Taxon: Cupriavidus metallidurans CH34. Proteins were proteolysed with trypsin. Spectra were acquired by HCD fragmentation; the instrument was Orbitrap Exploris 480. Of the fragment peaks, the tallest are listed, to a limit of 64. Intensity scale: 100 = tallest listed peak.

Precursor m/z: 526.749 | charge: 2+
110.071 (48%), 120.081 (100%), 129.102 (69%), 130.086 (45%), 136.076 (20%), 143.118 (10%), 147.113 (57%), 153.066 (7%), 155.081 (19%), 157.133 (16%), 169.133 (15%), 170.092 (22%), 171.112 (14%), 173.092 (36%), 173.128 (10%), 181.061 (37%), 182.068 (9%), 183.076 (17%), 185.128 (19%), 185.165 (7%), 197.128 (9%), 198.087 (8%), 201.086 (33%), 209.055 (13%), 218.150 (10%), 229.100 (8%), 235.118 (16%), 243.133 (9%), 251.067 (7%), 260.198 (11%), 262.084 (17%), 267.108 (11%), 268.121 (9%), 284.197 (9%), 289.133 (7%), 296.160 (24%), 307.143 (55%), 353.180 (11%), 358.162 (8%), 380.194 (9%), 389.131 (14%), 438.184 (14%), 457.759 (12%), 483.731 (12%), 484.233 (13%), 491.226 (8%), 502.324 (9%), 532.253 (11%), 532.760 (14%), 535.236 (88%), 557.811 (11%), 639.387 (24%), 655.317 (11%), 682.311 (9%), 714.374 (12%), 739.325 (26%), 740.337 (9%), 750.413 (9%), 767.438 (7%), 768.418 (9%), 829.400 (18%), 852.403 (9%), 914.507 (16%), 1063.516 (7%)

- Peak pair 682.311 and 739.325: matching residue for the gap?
  The gap equals 57.014 and corresponds to glycine (G), which has a residue mass of 57.021.

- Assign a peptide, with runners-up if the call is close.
  1. EALGFPMC[Carbamidomethyl]K | 99%

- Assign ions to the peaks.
  m/z 147.113: y1
m/z 307.143: y2
m/z 438.184: y3
m/z 535.236: y4
m/z 268.121: y4^2
m/z 682.311: y5
m/z 739.325: y6
m/z 852.403: y7
m/z 201.086: b2
m/z 129.102: y1-H2O
m/z 130.086: y1-NH3
m/z 289.133: y2-H2O
m/z 183.076: b2-H2O
m/z 296.160: b3-H2O
m/z 353.180: b4-H2O
m/z 173.092: a2
m/z 143.118: int(LG-CO)
m/z 157.133: int(AL-CO)
m/z 171.112: int(LG)
m/z 185.128: int(AL)
m/z 229.100: int(PM)
m/z 389.131: int(PMC[Carbamidomethyl])
m/z 120.081: F immonium

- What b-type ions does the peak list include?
  b2.

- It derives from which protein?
  Glycine--tRNA ligase alpha subunit (glyQ, Q1LR92), residues 304 to 312.